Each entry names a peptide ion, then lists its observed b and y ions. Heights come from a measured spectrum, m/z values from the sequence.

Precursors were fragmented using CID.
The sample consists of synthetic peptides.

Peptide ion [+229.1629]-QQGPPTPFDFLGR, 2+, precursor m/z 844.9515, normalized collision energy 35
mass:492.293 intensity:100 ion:y4;
mass:1197.610 intensity:89 ion:b9;
mass:1146.594 intensity:51 ion:y10;
mass:543.309 intensity:48 ion:b3;
mass:1203.616 intensity:45 ion:y11;
mass:486.287 intensity:41 ion:b2;
mass:358.229 intensity:34 ion:b1;
mass:851.441 intensity:22 ion:y7;
mass:1331.674 intensity:15 ion:y12;
mass:1344.679 intensity:14 ion:b10;
mass:1049.542 intensity:11 ion:y9;
mass:838.462 intensity:10 ion:b6;
mass:640.362 intensity:9 ion:b4;
mass:1514.784 intensity:9 ion:b12;
mass:607.320 intensity:7 ion:y5;
mass:1082.583 intensity:6 ion:b8;
mass:1457.763 intensity:5 ion:b11;
mass:345.224 intensity:4 ion:y3;
mass:573.801 intensity:4 ion:y10++;
mass:952.489 intensity:4 ion:y8;
mass:737.414 intensity:3 ion:b5;
mass:377.698 intensity:2 ion:y6++;
mass:525.274 intensity:2 ion:y9++;
mass:754.388 intensity:2 ion:y6;
mass:602.311 intensity:1 ion:y11++;
mass:666.341 intensity:1 ion:y12++;
mass:935.515 intensity:1 ion:b7

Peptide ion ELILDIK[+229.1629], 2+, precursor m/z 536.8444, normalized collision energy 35
mass:376.276 intensity:100 ion:y1;
mass:604.387 intensity:76 ion:y3;
mass:717.471 intensity:58 ion:y4;
mass:489.360 intensity:48 ion:y2;
mass:356.218 intensity:24 ion:b3;
mass:697.413 intensity:23 ion:b6;
mass:243.134 intensity:22 ion:b2;
mass:415.781 intensity:20 ion:y5++;
mass:584.329 intensity:19 ion:b5;
mass:469.302 intensity:15 ion:b4;
mass:830.555 intensity:10 ion:y5;
mass:472.323 intensity:6 ion:y6++;
mass:359.239 intensity:4 ion:y4++

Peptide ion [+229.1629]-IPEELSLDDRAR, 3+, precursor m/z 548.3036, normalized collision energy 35
mass:650.828 intensity:100 ion:y11++;
mass:473.259 intensity:97 ion:y8++;
mass:259.146 intensity:72 ion:y4++;
mass:698.392 intensity:66 ion:b4;
mass:201.632 intensity:50 ion:y3++;
mass:699.377 intensity:38 ion:b10++;
mass:343.254 intensity:36 ion:b1;
mass:734.896 intensity:34 ion:b11++;
mass:569.350 intensity:30 ion:b3;
mass:1126.619 intensity:22 ion:b8;
mass:537.781 intensity:21 ion:y9++;
mass:1241.646 intensity:17 ion:b9;
mass:175.119 intensity:14 ion:y1;
mass:632.311 intensity:14 ion:y5;
mass:745.395 intensity:13 ion:y6;
mass:811.476 intensity:12 ion:b5;
mass:402.257 intensity:11 ion:y3;
mass:246.156 intensity:10 ion:y2;
mass:517.284 intensity:8 ion:y4;
mass:416.717 intensity:7 ion:y7++;
mass:898.508 intensity:7 ion:b6;
mass:316.659 intensity:6 ion:y5++;
mass:373.201 intensity:4 ion:y6++;
mass:440.307 intensity:3 ion:b2;
mass:602.302 intensity:2 ion:y10++;
mass:832.427 intensity:2 ion:y7;
mass:1011.592 intensity:2 ion:b7

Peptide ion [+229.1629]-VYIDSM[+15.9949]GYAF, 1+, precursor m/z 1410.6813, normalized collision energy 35
mass:720.413 intensity:100 ion:b4;
mass:1245.602 intensity:76 ion:b9;
mass:1174.565 intensity:64 ion:b8;
mass:807.445 intensity:22 ion:b5;
mass:1082.450 intensity:20 ion:y9;
mass:605.386 intensity:19 ion:b3;
mass:492.302 intensity:13 ion:b2;
mass:954.480 intensity:13 ion:b6;
mass:1011.502 intensity:13 ion:b7;
mass:806.303 intensity:1 ion:y7;
mass:919.387 intensity:1 ion:y8

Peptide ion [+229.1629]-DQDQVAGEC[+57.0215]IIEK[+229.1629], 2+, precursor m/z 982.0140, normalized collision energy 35
mass:588.283 intensity:100 ion:b3;
mass:1148.618 intensity:51 ion:y8;
mass:716.341 intensity:43 ion:b4;
mass:815.410 intensity:43 ion:b5;
mass:1077.581 intensity:40 ion:y7;
mass:886.447 intensity:35 ion:b6;
mass:1375.745 intensity:35 ion:y10;
mass:376.276 intensity:27 ion:y1;
mass:505.318 intensity:25 ion:y2;
mass:891.517 intensity:25 ion:y5;
mass:1072.511 intensity:22 ion:b8;
mass:618.402 intensity:20 ion:y3;
mass:345.197 intensity:16 ion:b1;
mass:1247.687 intensity:14 ion:y9;
mass:1587.752 intensity:14 ion:b12;
mass:1345.625 intensity:13 ion:b10;
mass:1458.710 intensity:13 ion:b11;
mass:473.256 intensity:11 ion:b2;
mass:1232.542 intensity:11 ion:b9;
mass:943.468 intensity:10 ion:b7;
mass:731.486 intensity:8 ion:y4;
mass:688.376 intensity:6 ion:y10++;
mass:1020.560 intensity:6 ion:y6;
mass:1490.772 intensity:5 ion:y11;
mass:1618.831 intensity:5 ion:y12;
mass:809.919 intensity:1 ion:y12++